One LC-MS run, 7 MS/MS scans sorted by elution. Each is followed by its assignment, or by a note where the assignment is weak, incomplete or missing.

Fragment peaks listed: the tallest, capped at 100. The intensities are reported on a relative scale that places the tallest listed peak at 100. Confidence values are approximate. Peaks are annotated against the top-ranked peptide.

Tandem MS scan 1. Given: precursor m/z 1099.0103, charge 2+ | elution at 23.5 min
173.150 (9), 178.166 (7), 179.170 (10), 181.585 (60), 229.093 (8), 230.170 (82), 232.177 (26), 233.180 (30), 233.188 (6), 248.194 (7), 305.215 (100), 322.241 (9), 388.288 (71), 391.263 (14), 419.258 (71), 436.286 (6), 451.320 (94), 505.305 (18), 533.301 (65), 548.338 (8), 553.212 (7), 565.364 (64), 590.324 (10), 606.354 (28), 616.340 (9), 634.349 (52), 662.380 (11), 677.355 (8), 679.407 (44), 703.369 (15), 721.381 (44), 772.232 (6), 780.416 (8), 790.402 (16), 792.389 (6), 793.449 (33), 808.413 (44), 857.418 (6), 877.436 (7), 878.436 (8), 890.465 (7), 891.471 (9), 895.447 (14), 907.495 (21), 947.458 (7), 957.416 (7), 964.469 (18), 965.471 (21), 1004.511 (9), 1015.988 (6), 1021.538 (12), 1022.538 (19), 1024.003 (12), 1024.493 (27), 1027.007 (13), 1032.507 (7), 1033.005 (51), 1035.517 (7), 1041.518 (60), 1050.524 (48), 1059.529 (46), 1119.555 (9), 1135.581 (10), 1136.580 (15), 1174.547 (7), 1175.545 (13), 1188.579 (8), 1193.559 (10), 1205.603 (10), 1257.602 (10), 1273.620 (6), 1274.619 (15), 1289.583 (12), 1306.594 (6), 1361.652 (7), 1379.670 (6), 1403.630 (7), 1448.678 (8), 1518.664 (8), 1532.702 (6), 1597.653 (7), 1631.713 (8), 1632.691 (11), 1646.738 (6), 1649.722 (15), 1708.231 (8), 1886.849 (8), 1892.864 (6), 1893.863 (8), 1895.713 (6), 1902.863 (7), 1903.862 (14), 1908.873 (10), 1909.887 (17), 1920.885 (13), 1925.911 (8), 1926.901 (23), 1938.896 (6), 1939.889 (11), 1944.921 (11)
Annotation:
451.32,y1 +K(tmtpro)
565.36,y2 +N
679.41,y3 +N
793.45,y4 +N
907.50,y5 +N
1021.54,y6 +N
1135.58,y7 +N
419.26,b1 +(tmtpro)-N
533.30,b2 +N
634.35,b3 +T
721.38,b4 +S
808.41,b5 +S
895.45,b6 +S
548.34,y2-NH3
662.38,y3-NH3
890.47,y5-NH3
1004.51,y6-NH3
616.34,b3-H2O
703.37,b4-H2O
790.40,b5-H2O
877.44,b6-H2O
964.47,b7-H3PO4
1306.59,b10-H3PO4
391.26,a1
505.31,a2
606.35,a3
780.42,a5
305.22,whole tag
965.47,b7-H3PO4 13C
Call: (tmtpro)-NNTSSSS(ph)NNNNNNK(tmtpro) - 95%
Order not fixed by the main ion series: none

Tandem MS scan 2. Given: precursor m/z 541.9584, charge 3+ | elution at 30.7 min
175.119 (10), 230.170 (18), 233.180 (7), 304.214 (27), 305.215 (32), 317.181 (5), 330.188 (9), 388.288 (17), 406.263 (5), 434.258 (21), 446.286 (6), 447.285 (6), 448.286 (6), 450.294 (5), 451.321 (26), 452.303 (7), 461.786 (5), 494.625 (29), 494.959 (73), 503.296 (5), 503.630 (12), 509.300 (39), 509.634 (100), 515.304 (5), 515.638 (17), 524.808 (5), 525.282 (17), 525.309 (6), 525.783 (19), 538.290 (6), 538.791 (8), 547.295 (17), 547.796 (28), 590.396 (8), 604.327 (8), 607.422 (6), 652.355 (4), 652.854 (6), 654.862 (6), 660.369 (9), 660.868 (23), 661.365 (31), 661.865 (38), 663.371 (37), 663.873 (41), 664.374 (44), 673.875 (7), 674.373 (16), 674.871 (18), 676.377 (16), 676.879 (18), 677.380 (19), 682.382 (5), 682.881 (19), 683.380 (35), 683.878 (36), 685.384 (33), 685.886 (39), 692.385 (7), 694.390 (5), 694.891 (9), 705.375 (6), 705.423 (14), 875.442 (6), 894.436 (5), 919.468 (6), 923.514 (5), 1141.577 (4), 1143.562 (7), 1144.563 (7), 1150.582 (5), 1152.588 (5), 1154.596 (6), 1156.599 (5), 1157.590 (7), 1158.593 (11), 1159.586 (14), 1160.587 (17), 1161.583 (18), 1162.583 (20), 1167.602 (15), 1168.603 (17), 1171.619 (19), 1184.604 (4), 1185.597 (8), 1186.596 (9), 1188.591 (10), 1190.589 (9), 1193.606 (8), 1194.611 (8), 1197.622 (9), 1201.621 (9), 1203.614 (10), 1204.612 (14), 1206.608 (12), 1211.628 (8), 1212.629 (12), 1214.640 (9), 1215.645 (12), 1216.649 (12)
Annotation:
451.32,y1 +K(tmtpro)
607.42,y2 +R
304.21,y2 2+
461.79,y5 2+ +TVD
434.26,b1 +(tmtpro)-E
590.40,y2-NH3
705.42,y3-NH3
604.33,b3-H3PO4
705.38,b4-H3PO4
919.47,b6-H3PO4
538.29,b7-H3PO4 2+
406.26,a1
509.30,parent-H3PO4 3+
305.22,whole tag
538.79,b7-H3PO4 2+ 13C
Call: (tmtpro)-ET(ph)STVDRK(tmtpro) - 45%; or (tmtpro)-ETS(ph)TVDRK(tmtpro) - 45%

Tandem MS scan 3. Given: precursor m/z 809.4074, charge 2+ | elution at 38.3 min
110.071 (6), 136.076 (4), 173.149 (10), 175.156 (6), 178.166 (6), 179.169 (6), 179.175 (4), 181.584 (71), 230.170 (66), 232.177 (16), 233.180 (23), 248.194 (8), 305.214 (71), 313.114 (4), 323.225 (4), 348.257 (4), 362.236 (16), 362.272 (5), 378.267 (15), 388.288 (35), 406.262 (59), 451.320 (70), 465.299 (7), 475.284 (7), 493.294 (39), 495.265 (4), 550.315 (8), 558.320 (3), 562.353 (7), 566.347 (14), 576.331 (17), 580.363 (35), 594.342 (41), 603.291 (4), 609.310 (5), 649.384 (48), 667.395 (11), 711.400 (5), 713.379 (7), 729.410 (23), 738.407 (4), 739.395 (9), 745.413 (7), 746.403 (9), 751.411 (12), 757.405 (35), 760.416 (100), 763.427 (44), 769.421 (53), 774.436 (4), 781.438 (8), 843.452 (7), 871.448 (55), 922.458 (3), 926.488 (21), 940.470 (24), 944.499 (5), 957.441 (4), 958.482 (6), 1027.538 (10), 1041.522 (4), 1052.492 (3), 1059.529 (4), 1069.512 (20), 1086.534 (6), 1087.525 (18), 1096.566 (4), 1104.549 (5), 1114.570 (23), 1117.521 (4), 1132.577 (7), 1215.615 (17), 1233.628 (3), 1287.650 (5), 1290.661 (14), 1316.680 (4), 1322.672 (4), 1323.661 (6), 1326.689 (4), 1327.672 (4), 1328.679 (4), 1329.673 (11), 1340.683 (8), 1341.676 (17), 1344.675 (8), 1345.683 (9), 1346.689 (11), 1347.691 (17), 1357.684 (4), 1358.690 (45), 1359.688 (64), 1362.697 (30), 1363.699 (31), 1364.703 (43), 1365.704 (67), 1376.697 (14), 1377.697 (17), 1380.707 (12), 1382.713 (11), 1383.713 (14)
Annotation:
451.32,y1 +K(tmtpro)
580.36,y2 +E
406.26,b1 +(tmtpro)-T
493.29,b2 +S
594.34,b3 +T
757.41,b4 +Y
871.45,b5 +N
562.35,y2-H2O
649.38,y3-H3PO4
763.43,y4-H3PO4
926.49,y5-H3PO4
1027.54,y6-H3PO4
1114.57,y7-H3PO4
475.28,b2-H2O
576.33,b3-H2O
739.40,b4-H2O
940.47,b6-H3PO4
1069.51,b7-H3PO4
378.27,a1
465.30,a2
566.35,a3
729.41,a4
843.45,a5
760.42,parent-H3PO4 2+
136.08,imm Y
305.21,whole tag
Call: (tmtpro)-TSTYNS(ph)EK(tmtpro) - 99%
Order not fixed by the main ion series: none

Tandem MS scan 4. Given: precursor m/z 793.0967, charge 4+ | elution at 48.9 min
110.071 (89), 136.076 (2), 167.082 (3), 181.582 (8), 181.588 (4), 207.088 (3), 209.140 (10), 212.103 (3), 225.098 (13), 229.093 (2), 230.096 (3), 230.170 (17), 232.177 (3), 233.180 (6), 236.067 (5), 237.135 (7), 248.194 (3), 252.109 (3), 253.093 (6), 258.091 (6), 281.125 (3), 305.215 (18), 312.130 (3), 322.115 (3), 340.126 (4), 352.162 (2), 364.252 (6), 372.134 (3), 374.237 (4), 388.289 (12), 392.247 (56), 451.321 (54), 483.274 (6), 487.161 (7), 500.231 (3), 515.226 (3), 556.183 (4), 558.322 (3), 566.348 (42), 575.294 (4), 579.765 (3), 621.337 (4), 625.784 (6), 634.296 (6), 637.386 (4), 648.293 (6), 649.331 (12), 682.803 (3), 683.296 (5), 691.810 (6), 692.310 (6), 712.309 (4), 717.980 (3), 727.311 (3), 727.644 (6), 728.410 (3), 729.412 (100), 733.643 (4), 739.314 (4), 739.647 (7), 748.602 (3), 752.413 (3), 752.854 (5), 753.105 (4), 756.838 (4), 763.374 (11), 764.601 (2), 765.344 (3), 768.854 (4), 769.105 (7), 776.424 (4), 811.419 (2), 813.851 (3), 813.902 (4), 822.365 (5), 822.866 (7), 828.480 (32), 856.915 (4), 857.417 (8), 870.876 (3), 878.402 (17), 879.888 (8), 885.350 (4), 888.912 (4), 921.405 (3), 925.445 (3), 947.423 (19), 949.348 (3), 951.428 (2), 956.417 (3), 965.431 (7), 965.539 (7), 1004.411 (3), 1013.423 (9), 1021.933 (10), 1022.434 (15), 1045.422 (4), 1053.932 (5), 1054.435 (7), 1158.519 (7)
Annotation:
451.32,y1 +K(tmtpro)
566.35,y2 +D
729.41,y3 +Y
828.48,y4 +V
965.54,y5 +H
483.27,y5 2+
888.91,y12 2+
392.25,b1 +(tmtpro)-S
649.33,b3 +PC(cam)
763.37,b4 +N
878.40,b5 +D
575.29,y7-H2O 2+
856.92,y12-CH4SO 2+
947.42,b6-H3PO4
1158.52,b8-H3PO4
648.29,b9-H3PO4 2+
691.81,b10-H3PO4 2+
765.34,b11-H3PO4 2+
822.37,b12-H3PO4 2+
1053.93,b16-H3PO4 2+
364.25,a1
621.34,a3
207.09,internal HS-H2O
209.14,internal HV-CO
212.10,internal PN
225.10,internal HS
229.09,internal NN
230.10,internal PC(cam)-CO
237.14,internal HV
252.11,internal NH
253.09,internal DH
258.09,internal PC(cam)
322.12,internal SDH-H2O
340.13,internal SDH
352.16,internal DHV
372.13,internal PC(cam)N
487.16,internal PC(cam)ND
515.23,internal DHVY
110.07,imm H
136.08,imm Y
305.22,whole tag
692.31,b10-H3PO4 2+ 13C
822.87,b12-H3PO4 2+ 13C
857.42,y12-CH4SO 2+ 13C
1054.44,b16-H3PO4 2+ 13C
Call: (tmtpro)-SPC(cam)NDS(ph)PNHSFNNM(ox)SDHVYDK(tmtpro) - 98%
Order not fixed by the main ion series: P2-C3, S6-H9, S10-D16

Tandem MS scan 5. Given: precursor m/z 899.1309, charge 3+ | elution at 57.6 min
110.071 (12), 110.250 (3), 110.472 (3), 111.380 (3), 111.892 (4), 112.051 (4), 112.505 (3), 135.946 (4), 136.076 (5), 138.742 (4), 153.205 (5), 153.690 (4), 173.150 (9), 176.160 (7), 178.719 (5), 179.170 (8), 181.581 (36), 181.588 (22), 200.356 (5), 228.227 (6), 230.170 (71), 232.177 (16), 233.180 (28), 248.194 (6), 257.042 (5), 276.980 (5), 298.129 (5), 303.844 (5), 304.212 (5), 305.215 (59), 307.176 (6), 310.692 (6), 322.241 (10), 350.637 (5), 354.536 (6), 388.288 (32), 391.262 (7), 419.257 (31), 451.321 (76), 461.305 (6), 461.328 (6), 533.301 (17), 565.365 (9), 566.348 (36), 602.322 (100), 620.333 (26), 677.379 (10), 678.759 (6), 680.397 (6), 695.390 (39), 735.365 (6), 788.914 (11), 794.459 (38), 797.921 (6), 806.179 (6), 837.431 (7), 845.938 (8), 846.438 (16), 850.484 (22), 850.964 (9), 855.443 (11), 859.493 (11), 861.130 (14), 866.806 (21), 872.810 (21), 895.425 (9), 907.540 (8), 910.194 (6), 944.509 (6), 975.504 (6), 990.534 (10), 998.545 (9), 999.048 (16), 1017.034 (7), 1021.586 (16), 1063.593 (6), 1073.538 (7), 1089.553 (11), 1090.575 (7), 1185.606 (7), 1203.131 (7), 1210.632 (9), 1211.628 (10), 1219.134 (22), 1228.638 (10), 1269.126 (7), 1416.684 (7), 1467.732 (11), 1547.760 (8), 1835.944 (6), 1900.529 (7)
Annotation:
451.32,y1 +K(tmtpro)
566.35,y2 +D
695.39,y3 +E
794.46,y4 +V
907.54,y5 +I
1021.59,y6 +N
998.55,y12 2+
419.26,b1 +(tmtpro)-N
533.30,b2 +N
677.38,y3-H2O
1073.54,y13-NH3 2+
602.32,b3-H3PO4
788.91,b9-H3PO4 2+
845.94,b10-H3PO4 2+
391.26,a1
975.50,internal PK(tmtpro)SEND
305.22,whole tag
999.05,y12 2+ 13C
Call: (tmtpro)-NNS(ph)PK(tmtpro)SENDNIVEDK(tmtpro) - 55%; or (tmtpro)-NNSPK(tmtpro)S(ph)ENDNIVEDK(tmtpro) - 40%

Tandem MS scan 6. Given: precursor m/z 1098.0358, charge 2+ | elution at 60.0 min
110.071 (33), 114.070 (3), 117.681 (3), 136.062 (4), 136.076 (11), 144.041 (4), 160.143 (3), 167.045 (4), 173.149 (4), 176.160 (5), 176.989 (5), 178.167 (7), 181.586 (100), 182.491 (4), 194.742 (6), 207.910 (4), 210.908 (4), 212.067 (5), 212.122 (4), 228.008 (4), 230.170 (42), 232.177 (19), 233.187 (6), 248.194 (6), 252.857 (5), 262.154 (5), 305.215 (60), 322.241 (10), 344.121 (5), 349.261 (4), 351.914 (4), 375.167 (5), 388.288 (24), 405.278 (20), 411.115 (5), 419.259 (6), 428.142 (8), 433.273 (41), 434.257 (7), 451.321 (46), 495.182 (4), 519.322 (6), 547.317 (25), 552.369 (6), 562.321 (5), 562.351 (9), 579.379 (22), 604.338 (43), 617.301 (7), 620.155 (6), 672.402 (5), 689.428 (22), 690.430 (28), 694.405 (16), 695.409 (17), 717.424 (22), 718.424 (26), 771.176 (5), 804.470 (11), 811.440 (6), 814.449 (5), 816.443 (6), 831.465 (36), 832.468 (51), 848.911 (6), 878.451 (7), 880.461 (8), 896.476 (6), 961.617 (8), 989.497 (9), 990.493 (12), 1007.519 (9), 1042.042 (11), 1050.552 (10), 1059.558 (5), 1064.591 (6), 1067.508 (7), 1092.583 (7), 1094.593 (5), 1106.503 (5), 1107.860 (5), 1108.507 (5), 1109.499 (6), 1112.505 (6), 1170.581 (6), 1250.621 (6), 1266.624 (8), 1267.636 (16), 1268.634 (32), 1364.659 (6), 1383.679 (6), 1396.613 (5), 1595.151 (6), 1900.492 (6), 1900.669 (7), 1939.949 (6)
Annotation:
451.32,y1 +K(tmtpro)
579.38,y2 +Q
694.41,y3 +D
433.27,b1 +(tmtpro)-Q
547.32,b2 +N
604.34,b3 +G
717.42,b4 +I
831.47,b5 +N
562.35,y2-NH3
878.45,y5-H3PO4
1266.62,y8-H3PO4
405.28,a1
519.32,a2
689.43,a4
375.17,internal NPY
136.08,imm Y
305.22,whole tag
Call: (tmtpro)-QNGINPYQS(ph)DDQK(tmtpro) - 90%; or (tmtpro)-QNGINPY(ph)QSDDQK(tmtpro) - 10%
Order not fixed by the main ion series: P6-D10

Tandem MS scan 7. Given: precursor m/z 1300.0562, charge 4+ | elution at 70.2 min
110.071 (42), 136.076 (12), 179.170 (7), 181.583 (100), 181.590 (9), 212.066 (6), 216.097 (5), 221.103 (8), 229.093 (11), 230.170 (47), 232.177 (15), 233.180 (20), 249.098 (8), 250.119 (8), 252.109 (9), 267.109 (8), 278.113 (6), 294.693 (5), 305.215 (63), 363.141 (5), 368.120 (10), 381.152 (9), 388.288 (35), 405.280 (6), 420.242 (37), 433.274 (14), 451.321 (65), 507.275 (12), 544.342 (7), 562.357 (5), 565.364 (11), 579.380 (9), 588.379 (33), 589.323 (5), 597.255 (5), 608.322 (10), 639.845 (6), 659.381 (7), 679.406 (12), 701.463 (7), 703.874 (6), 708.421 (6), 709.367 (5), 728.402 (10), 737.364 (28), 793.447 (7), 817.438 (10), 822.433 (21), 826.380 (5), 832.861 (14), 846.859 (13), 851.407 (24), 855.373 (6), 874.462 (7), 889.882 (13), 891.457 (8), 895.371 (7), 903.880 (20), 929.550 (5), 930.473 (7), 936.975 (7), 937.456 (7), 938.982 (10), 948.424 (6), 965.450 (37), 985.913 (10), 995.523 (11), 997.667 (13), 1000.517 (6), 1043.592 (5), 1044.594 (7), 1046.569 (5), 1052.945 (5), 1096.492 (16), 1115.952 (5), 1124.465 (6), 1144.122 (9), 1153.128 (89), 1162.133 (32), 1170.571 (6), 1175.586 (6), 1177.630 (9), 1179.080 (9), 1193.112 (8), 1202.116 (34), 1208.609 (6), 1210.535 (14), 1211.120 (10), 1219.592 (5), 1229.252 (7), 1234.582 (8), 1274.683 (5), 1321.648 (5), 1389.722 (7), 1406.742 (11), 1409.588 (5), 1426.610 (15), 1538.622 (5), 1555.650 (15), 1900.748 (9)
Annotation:
451.32,y1 +K(tmtpro)
565.36,y2 +N
679.41,y3 +N
793.45,y4 +N
1177.63,y7 +NNR
589.32,y7 2+
639.85,y8 2+ +T
1406.74,y9 +Q
703.87,y9 2+
817.44,y11 2+ +NI
874.46,y12 2+ +N
938.98,y13 2+ +E
995.52,y14 2+ +L
420.24,b1 +(tmtpro)-D
507.28,b2 +S
608.32,b3 +T
737.36,b4 +E
851.41,b5 +N
965.45,b6 +N
1096.49,b7 +M
1210.54,b8 +N
1426.61,b10 +TD
1555.65,b11 +E
846.86,b12 2+ +H
903.88,b13 2+ +N
1046.57,y6-NH3
1389.72,y9-NH3
930.47,y13-NH3 2+
948.42,b6-NH3
1409.59,b10-NH3
1538.62,b11-NH3
895.37,b13-NH3 2+
709.37,a4
937.46,a6
363.14,internal EHN-H2O
381.15,internal EHN
110.07,imm H
136.08,imm Y
305.22,whole tag
Call: (tmtpro)-DSTENNMNTDEHNYYNNGNIS(ph)S(ph)NDLENNIQTNNRNNNK(tmtpro) - 45%; or (tmtpro)-DSTENNMNTDEHNY(ph)YNNGNIS(ph)SNDLENNIQTNNRNNNK(tmtpro) - 15%; or (tmtpro)-DSTENNMNTDEHNYY(ph)NNGNIS(ph)SNDLENNIQTNNRNNNK(tmtpro) - 10%; or (tmtpro)-DSTENNMNTDEHNY(ph)YNNGNISS(ph)NDLENNIQTNNRNNNK(tmtpro) - 10%; or none of these - 20%

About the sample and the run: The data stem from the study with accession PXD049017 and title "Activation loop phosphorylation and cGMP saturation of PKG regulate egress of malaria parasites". The specimen is from Plasmodium falciparum 3D7. Saponin-lysed schizonts, urea extraction, LysC/trypsin digestion, TMTpro 18-plex labelling, SMOAC (TiO2 and Fe-NTA) phosphopeptide enrichment, high-pH reversed-phase fractionation; nanoLC on 50 cm EASY-Spray column, Orbitrap DDA with HCD MS2 and SPS MS3. Conditions of this sample: strain: 3D7; material: schizonts; treatment: compound 2 for 2 h then washout for 15 min; extract: phosphopeptides (SMOAC TiO2 and Fe-NTA), high pH reversed-phase fraction; tmt mix: PKG-GFP control, pkg T695A and pkg T695E lines (rapamycin treated), 3 biological x 2 technical replicates; fraction: 4. Digestion enzyme: trypsin. MS/MS on Orbitrap Eclipse, fragmentation by HCD.